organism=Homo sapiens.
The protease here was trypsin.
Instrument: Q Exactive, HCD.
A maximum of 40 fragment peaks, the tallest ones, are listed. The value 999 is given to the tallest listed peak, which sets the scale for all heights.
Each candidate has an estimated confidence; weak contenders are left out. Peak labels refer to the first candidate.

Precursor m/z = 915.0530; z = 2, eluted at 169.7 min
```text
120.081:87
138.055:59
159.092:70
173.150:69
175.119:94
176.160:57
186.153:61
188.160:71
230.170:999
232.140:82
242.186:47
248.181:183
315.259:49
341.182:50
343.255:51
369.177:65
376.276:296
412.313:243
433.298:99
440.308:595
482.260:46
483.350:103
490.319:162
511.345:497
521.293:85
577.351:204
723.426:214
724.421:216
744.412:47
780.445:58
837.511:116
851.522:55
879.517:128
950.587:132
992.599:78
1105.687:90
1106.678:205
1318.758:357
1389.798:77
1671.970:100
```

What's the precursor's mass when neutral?
A neutral mass of 1828.091 Da follows from (m/z − 1.00728) × 2.

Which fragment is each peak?
y1 376.28
y2 433.30
y3 490.32
y4 577.35
y5 724.42
y6 837.51
y7 950.59
y9 1106.68
y11 1318.76
y12 1389.80
b2 440.31
b3 511.35
b5 723.43
b6 780.45
b7 879.52
b8 992.60
b9 1105.69
a2 412.31
a3 483.35
a7 851.52
internal PDGV 369.18
internal PDGVL 482.26
Imm-F 120.08
whole tag 230.17

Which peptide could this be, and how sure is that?
[TMT6plex]-PLAPDGVLLFSGGK[TMT6plex]
Confidence in the match: high, 99%
Next best: none

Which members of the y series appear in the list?
y1, y2, y3, y4, y5, y6, y7, y9, y11 and y12.

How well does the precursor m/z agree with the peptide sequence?
By calculation the m/z is 915.0505, which means an error of +2.7 ppm.

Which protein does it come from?
Basement membrane-specific heparan sulfate proteoglycan core protein (HSPG2, P98160), residues 3959 to 3972.

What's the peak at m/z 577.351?
Peak at m/z 577.351, assigned y4: the last 4 residues (SGGK), charge 1+.